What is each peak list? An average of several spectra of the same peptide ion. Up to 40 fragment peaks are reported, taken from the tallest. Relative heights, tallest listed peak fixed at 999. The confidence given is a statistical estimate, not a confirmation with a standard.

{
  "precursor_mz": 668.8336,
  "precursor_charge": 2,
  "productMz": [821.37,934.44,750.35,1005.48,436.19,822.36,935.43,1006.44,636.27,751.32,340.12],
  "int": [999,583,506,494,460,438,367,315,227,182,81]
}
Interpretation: EAMALANSIASMK (confidence 0.99)
PTMs: none
Theoretical neutral mass: 1335.6527 Da
Intensity explained: 98%
Cleavages seen: 6 of 12
Annotation: 436.19 is y4, 636.27 is y6, 750.35 is y7, 751.32 is y7 iso1, 821.37 is y8, 822.36 is y8 iso1, 934.44 is y9, 935.43 is y9 iso1, 1005.48 is y10, 1006.44 is y10 iso1

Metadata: Sample source (organism): Zea mays. Fragmentation mode: HCD. Expect fragment mass errors of up to 0.5 m/z.